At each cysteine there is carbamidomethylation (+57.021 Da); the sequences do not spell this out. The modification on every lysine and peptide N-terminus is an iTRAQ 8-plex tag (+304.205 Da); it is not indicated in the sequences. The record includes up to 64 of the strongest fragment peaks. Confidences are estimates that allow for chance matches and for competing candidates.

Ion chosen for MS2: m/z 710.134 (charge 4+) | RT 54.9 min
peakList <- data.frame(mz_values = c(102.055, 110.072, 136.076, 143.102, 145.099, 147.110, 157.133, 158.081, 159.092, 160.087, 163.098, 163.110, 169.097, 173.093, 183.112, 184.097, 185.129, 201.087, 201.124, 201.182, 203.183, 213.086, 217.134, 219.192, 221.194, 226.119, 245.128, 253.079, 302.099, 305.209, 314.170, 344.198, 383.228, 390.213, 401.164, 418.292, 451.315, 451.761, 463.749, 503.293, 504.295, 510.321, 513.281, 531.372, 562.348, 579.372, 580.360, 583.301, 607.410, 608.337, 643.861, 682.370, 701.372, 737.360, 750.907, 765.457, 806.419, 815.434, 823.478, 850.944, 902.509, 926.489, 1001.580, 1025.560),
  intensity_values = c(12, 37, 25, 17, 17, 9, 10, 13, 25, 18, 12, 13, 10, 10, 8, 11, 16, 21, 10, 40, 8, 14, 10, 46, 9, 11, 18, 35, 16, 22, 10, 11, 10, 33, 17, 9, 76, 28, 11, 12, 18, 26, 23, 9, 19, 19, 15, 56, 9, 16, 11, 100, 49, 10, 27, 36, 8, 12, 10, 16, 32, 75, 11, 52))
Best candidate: YDVPFVLAEVNADVVHWQK
Assignment confidence: 0.90
Runners-up: none
Molecular formula: C119[13C]14H201N31[15N]2O35; Monoisotopic mass: 2836.5373 Da; Explained intensity: 55%; Observed mass: 2836.507 Da; Stretches of unproven order: Y1-D2, P4-F5, L7-N11, D13-V14
Labelled peaks: 451.32 is y1, 579.37 is y2, 765.46 is y3, 383.23 is y3++, 902.51 is y4, 451.76 is y4++, 1001.58 is y5, 608.34 is y7++, 643.86 is y8++, 583.30 is b2, 682.37 is b3, 926.49 is b5, 1025.56 is b6, 562.35 is y2-NH3, 806.42 is y11-NH3++, 157.13 is internal LA-CO, 173.09 is internal AE-CO, 185.13 is internal LA, 201.09 is internal AE, 217.13 is internal PF-CO, 245.13 is internal PF, 314.17 is internal LAE, 344.20 is internal VPF, 102.06 is Imm-E, 110.07 is Imm-H, 136.08 is Imm-Y, 159.09 is Imm-W, 305.21 is cleaved tag

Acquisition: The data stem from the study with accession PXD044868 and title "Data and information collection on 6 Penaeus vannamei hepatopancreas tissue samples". In terms of species, the sample is from Penaeus vannamei. The peptides result from digestion with trypsin. Source instrument: Q Exactive HF.